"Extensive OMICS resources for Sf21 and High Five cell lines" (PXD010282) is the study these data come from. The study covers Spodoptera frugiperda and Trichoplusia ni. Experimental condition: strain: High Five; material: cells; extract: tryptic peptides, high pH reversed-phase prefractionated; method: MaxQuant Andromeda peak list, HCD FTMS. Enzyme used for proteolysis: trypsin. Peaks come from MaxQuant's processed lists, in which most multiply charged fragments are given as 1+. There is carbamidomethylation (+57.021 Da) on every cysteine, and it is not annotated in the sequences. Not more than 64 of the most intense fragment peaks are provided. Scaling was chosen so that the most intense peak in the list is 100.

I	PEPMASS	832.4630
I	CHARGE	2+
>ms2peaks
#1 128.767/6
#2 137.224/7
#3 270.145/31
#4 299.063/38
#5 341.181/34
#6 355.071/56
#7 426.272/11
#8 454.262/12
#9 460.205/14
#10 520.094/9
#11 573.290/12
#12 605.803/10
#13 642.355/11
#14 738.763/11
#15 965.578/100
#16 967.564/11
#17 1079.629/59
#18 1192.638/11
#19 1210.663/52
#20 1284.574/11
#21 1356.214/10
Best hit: APTALMNPLLSASHLK
P(correct): 0.90
Modified residues: none
Formula: C74H126N20O21S
Calculated mass: 1662.9127 Da
Precursor mass error: -0.8 ppm
From protein: ARF GTPase-activating protein GIT2 (LOC113504452, A0A7E5WQB4)
Taxon: Trichoplusia ni
Observed mass: 1662.911 Da
Peak annotations: {"y6": 642.355, "y9 +PLL": 965.578, "y10 +N": 1079.629, "y11 +M": 1210.663, "b3 +APT": 270.145, "b4 +A": 341.181, "b5 +L": 454.262, "y11-H2O": 1192.638, "a5": 426.272}